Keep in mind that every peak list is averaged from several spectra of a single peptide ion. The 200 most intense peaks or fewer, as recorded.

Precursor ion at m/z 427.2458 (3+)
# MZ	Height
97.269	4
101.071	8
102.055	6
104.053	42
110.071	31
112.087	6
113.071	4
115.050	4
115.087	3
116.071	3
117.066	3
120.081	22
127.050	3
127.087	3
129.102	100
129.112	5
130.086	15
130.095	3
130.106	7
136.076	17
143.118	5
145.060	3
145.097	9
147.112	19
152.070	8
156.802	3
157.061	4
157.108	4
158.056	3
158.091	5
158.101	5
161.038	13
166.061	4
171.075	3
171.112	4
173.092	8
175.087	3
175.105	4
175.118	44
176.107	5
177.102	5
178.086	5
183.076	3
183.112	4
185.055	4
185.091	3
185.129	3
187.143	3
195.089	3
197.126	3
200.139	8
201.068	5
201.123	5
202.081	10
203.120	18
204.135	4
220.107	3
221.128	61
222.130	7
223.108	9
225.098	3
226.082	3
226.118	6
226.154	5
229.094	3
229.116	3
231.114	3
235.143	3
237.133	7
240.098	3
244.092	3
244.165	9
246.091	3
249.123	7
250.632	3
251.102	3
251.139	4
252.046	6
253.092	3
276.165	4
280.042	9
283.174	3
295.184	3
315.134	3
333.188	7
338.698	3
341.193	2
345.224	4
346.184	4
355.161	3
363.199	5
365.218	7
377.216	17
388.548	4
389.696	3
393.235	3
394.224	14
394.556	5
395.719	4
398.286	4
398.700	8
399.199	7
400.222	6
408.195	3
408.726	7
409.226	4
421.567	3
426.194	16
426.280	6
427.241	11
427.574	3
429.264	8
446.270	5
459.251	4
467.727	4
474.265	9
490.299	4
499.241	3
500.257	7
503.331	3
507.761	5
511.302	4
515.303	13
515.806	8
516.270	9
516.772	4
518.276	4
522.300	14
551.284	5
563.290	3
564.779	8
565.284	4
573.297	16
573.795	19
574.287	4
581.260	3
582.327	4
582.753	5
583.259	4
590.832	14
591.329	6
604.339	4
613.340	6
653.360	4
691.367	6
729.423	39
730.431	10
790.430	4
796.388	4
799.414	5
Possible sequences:
#1 VHRVPSNLTTR: very high
Modifications: none | Chemical formula: C54H94N20O16 | Bonds covered: 9 of 10 | Source protein: Uncharacterized HTH-type transcriptional regulator YneJ (yneJ, P77309) | Location: 25-35 | Protein's organism: Escherichia coli
What each peak is: 175.118 y1 | 276.165 y2 | 377.216 y3 | 490.299 y4 | 604.339 y5 | 691.367 y6 | 346.184 y6(2+) | 522.300 y9(2+) | 590.832 y10(2+) | 394.224 y10(3+) | 237.133 b2 | 393.235 b3 | 295.184 b5(2+) | 338.698 b6(2+) | 790.430 b7 | 395.719 b7(2+) | 157.108 y1-18 | 158.091 y1-17 | 421.567 precursor-17(3+) | 427.241 precursor(3+) | 110.071 H immonium | 112.087 R-17 immonium | 129.112 R immonium | 394.556 y10(3+)+i | 427.574 precursor(3+)+i | 591.329 y10(2+)+i

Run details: Species: Escherichia coli. The peptide ions were fragmented by HCD.